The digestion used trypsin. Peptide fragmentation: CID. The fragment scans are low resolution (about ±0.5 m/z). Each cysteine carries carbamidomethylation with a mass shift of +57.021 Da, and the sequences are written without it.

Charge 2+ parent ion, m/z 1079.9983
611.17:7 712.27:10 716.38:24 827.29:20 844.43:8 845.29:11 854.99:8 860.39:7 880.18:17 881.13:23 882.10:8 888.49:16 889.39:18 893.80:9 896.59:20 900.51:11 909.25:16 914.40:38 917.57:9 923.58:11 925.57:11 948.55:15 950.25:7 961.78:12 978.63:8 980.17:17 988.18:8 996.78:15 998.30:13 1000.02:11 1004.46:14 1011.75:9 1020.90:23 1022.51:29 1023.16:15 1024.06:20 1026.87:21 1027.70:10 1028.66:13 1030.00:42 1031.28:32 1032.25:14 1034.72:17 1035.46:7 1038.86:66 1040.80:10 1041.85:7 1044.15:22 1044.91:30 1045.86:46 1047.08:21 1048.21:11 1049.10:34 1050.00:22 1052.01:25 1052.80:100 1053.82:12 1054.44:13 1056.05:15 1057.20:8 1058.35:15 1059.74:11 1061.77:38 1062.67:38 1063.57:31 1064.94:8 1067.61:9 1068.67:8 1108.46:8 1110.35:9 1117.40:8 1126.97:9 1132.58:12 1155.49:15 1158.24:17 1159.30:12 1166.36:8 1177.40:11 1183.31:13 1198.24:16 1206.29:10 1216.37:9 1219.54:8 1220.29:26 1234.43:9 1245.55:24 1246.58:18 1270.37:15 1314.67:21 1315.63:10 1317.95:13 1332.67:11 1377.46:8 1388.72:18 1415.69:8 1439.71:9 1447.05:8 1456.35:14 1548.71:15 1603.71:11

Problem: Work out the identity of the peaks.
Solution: 611.17 y5, 712.27 y6, 827.29 y7, 914.40 y8, 1155.49 y10, 1270.37 y11, 1603.71 y13, 923.58 y15(2+), 1044.91 y17(2+), 889.39 b7, 1004.46 b8, 1132.58 b9, 1245.55 b10, 1332.67 b11, 1548.71 b13, 1035.46 y17-H2O(2+), 1314.67 b11-H2O, 1246.58 b10 iso1, 1315.63 b11-H2O iso1

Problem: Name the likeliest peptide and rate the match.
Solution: AELLEFWDQISDTSFDSR
How sure: confident

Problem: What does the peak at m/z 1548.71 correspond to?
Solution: That peak, m/z 1548.71, is b13: the first 13 residues (AELLEFWDQISDT), charge 1+.

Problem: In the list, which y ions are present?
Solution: y5, y6, y7, y8, y10, y11, y13, y15 and y17.

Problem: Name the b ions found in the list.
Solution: b7, b8, b9, b10, b11 and b13.